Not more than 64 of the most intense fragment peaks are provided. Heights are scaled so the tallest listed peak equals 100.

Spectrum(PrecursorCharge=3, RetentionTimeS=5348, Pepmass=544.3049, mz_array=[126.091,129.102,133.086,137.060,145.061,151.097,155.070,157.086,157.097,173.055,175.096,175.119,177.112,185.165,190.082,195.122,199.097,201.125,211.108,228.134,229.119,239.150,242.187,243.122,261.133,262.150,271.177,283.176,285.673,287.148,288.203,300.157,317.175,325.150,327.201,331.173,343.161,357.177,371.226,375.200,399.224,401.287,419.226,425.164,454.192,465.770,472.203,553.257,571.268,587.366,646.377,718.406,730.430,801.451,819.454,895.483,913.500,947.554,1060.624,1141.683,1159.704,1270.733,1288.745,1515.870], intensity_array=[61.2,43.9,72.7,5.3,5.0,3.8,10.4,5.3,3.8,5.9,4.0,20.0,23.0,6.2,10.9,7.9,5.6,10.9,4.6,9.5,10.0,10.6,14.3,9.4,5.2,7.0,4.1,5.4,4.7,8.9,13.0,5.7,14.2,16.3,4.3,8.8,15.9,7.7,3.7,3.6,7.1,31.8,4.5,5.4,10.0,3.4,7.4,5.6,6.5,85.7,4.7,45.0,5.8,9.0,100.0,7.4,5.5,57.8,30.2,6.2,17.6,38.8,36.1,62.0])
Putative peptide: NGK[Carbamyl]EVLKTMWLLR
Reliability: fairly confident
Could also be: none found
PTMs: carbamylation on K3; Monoisotopic mass: 1629.9025 Da; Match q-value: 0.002; Species: Gallus gallus
Peak identities: [(175.12, "y1"), (288.20, "y2"), (401.29, "y3"), (587.37, "y4"), (718.41, "y5"), (819.45, "y6"), (947.55, "y7"), (1060.62, "y8"), (1159.70, "y9"), (1288.75, "y10"), (730.43, "y11^2"), (271.18, "y2-NH3"), (285.67, "y4-NH3^2"), (801.45, "y6-H2O"), (1141.68, "y9-H2O"), (1270.73, "y10-H2O"), (201.13, "internal-EV-CO"), (211.11, "internal-EV-H2O"), (229.12, "internal-EV"), (242.19, "internal-LK")]

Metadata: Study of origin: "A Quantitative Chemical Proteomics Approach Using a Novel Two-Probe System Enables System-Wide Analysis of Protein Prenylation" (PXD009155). Organisms in this study: Homo sapiens and Mus musculus. The study develops two clickable isoprenoid analogues (YnF and YnGG) to enrich and quantify prenylated proteins in living cells by chemical proteomics. Designs include probe labelling with click chemistry and pull-down, inhibitor treatments such as the farnesyl transferase inhibitor Tipifarnib at several doses, and a Rep-1 knockout disease model for Choroideremia. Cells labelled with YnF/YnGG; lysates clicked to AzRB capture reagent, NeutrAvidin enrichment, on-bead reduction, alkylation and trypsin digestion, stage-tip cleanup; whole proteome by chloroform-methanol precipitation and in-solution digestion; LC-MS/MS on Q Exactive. Peptides were produced with trypsin as the protease. The spectra were recorded on Q Exactive.